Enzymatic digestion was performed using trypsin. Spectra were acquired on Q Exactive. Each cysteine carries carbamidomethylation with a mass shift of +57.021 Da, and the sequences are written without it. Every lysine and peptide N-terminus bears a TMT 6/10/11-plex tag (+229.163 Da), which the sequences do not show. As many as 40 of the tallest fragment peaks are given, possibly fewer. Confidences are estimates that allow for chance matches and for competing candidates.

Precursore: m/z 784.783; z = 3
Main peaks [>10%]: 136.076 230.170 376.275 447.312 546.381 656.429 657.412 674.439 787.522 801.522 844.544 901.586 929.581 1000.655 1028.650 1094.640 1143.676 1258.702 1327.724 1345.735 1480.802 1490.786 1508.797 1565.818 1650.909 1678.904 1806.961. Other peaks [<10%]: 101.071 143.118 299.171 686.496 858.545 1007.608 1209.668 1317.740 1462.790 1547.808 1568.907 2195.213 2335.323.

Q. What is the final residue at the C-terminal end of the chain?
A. Lysine, K.

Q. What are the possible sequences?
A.
* VKDGAVDDSYGIQVAK - firm, 99%

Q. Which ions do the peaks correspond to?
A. y1 (376.275), y2 (447.312), y3 (546.381), y4 (674.439), y5 (787.522), y6 (844.544), y7 (1007.608), y8 (1094.640), y9 (1209.668), b2 (686.496), b3 (801.522), b4 (858.545), b5 (929.581), b6 (1028.650), b7 (1143.676), b8 (1258.702), b9 (1345.735), b10 (1508.797), b11 (1565.818), b12 (1678.904), b13 (1806.961), y4-H2O (656.429), y4-NH3 (657.412), b9-H2O (1327.724), b10-H2O (1490.786), b11-H2O (1547.808), a5 (901.586), a6 (1000.655), a9 (1317.740), a10 (1480.802), a12 (1650.909), internal GIQ (299.171), immonium Q (101.071), immonium Y (136.076), intact tag (230.170)

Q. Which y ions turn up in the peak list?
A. y1, y2, y3, y4, y5, y6, y7, y8 and y9.